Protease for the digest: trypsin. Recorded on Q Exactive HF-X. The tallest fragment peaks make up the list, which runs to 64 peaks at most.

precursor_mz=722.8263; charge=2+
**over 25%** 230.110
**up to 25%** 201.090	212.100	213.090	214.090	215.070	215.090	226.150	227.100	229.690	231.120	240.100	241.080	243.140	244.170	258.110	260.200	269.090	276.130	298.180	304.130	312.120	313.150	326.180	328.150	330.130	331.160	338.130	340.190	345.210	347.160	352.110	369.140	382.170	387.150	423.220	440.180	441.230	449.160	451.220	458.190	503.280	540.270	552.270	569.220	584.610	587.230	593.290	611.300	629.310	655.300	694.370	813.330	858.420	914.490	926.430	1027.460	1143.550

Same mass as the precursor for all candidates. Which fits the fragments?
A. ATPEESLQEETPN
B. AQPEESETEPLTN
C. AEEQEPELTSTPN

C, which is AEEQEPELTSTPN. b and y ions with a match: 2 for A, 0 for B and 9 for C.

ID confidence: almost certain
Marked peaks: 201.090: b2, 213.090: y2-NH3, 230.110: y2, 240.100: int. EQ-H2O, 258.110: int. EQ, 312.120: b3-H2O, 313.150: y3-H2O, 330.130: b3, 331.160: y3, 340.190: int. PEL, 369.140: int. EEQ-H2O, 387.150: int. EEQ, 440.180: b4-H2O, 458.190: b4, 569.220: b5-H2O, 587.230: b5, 813.330: b7, 858.420: y8, 1027.460: b9